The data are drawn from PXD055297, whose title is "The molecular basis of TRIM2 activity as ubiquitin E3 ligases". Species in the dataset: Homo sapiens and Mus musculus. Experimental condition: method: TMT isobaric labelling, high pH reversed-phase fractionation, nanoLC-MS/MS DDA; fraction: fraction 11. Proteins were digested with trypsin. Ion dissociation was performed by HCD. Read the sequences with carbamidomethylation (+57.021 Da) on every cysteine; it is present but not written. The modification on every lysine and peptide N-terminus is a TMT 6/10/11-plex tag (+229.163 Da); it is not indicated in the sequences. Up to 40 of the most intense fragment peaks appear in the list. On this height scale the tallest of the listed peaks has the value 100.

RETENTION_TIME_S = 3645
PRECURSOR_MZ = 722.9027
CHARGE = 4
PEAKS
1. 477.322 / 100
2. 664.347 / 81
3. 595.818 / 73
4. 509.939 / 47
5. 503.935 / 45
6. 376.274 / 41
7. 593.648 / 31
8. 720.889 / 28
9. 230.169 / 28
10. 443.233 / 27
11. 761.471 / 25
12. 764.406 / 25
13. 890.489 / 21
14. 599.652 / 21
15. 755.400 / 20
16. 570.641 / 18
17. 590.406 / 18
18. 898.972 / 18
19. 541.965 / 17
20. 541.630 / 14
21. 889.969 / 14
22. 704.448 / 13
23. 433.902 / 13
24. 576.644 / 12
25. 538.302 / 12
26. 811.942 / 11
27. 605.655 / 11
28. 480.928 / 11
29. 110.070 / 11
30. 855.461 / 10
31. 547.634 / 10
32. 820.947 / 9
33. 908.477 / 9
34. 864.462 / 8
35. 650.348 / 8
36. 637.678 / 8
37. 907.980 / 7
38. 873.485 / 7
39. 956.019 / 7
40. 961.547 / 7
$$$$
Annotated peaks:
  110.070 Imm-H
  230.169 cleaved tag
  376.274 y1
  443.233 b7^3
  477.322 y2
  480.928 b8^3
  509.939 b9^3
  538.302 b5^2
  547.634 b10^3
  576.644 b11^3
  590.406 y3
  595.818 b6^2
  605.655 b12^3
  664.347 b7^2
  704.448 y4
  720.889 b8^2
  755.400 b9-18^2
  761.471 y5
  764.406 b9^2
  811.942 b10-18^2
  820.947 b10^2
  855.461 b11-18^2
  864.462 b11^2
  873.485 y6-17
  898.972 b12-18^2
  907.980 b12^2
  908.477 b12^2 isotope
  961.547 y7
Matches:
#1 TEKEEDHISISSLAEGNITK, probability 0.99
Modifications: only the fixed ones
Chemical formula: C116[13C]12H213N28[15N]3O43
Explained intensity: 76%
Bond coverage: 14 of 19
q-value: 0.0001
Species: Mus musculus